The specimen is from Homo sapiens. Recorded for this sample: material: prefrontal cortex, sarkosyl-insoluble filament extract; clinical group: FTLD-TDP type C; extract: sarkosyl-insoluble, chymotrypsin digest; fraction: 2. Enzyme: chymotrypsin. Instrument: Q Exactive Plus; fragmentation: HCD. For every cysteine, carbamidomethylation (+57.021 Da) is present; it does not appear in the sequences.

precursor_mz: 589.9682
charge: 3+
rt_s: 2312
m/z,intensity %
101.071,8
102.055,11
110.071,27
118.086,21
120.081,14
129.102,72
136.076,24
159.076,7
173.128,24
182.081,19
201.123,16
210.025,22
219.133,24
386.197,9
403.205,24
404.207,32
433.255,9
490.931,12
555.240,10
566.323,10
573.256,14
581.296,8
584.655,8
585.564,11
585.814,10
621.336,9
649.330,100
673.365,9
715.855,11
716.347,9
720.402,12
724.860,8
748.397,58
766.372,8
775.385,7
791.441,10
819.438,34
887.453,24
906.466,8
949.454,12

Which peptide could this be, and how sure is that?
RYLSEVASGDNKQTTV, high, 99%

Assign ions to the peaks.
immonium Q at 101.071, immonium E at 102.055, y1 at 118.086, immonium Y at 136.076, internal AS at 159.076, y2-H2O at 201.123, y2 at 219.133, y7^2 at 403.205, b3 at 433.255, a5 at 621.336, b5 at 649.330, b13-H2O^2 at 715.855, b13-NH3^2 at 716.347, a6 at 720.402, b13^2 at 724.860, b6 at 748.397, b14-H2O^2 at 766.372, b14^2 at 775.385, a7 at 791.441, b7 at 819.438, b8 at 906.466, y9 at 949.454

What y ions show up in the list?
y1, y2, y7 and y9.

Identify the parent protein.
14-3-3 protein beta/alpha (YWHAB, P31946), residues 129 to 144.